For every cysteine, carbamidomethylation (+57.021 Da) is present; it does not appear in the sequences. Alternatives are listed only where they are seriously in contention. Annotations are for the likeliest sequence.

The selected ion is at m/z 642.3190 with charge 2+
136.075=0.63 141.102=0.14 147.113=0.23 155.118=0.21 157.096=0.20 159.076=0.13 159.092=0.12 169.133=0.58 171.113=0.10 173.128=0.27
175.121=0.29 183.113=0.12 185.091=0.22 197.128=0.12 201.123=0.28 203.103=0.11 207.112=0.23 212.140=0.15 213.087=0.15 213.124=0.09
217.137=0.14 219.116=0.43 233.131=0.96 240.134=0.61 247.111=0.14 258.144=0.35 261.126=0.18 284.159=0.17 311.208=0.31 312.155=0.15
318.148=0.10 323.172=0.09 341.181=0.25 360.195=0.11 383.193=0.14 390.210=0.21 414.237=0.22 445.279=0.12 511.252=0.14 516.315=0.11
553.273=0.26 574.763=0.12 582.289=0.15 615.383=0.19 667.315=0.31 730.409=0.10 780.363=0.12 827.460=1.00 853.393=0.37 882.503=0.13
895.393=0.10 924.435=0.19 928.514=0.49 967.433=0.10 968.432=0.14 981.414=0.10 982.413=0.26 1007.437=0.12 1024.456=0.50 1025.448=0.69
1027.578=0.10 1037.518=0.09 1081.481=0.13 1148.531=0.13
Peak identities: 147.113 -> y1, 183.113 -> b2-CH4SO, 219.116 -> a2, 247.111 -> b2, 258.144 -> y3-NH3, 360.195 -> b3, 924.435 -> y10, 1037.518 -> y11
Interpretation: M[+15.9949]VIGTTGFDAAGK
Probability correct: 0.90
Mods: oxidation on M1
Formula: C55H90N14O19S
Calculated monoisotopic mass: 1282.6227 Da
Precursor error: +0.6 ppm
Share of listed intensity explained: 11%
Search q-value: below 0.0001
Protein match: 4-hydroxy-tetrahydrodipicolinate reductase (dapB, Q1LJ29)
Residues: 93-105
Species: Cupriavidus metallidurans
Residues whose order the peaks leave open: M1-V2, G4-G12
Likely co-fragmented peptide: VGTVTPDVAQAVK, 2+, precursor 642.86. Ions: 157.096 -> b2, 445.279 -> y4, 516.315 -> y5, 615.383 -> y6, 730.409 -> y7, 827.460 -> y8, 928.514 -> y9, 1027.578 -> y10

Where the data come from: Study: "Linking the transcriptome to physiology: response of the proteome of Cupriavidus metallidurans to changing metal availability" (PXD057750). The sample was obtained from Cupriavidus metallidurans CH34. Sample details: medium: Tris-buffered mineral salt medium with sodium gluconate. Digestion was done with trypsin. The peptide ions were fragmented by HCD; the mass spectrometer was Orbitrap Exploris 480.